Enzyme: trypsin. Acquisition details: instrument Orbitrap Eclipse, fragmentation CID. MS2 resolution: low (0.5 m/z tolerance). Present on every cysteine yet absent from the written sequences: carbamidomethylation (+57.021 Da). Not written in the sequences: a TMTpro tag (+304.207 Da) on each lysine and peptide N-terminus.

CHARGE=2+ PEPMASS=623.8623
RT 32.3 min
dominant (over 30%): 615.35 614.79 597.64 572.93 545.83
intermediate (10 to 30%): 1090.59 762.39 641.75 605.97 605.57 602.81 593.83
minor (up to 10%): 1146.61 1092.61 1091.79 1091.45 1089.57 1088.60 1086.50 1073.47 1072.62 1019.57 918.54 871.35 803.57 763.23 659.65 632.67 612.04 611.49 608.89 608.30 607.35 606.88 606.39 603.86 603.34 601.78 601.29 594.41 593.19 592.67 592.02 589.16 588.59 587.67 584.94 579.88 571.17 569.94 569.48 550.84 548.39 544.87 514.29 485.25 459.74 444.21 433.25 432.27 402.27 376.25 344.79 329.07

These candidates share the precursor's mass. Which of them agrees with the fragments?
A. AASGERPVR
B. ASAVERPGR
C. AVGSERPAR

Final answer: B, ASAVERPGR. Looking at matched b and y ions, we get 4 for A, 9 for B and 3 for C.

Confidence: 95%
Fragment annotation:
  329.07 y3
  376.25 b1
  485.25 y4
  614.79 p-18^2
  762.39 b5
  763.23 b5 M+1
  871.35 y8
  918.54 b6
  1072.62 b8
  1073.47 b8 M+1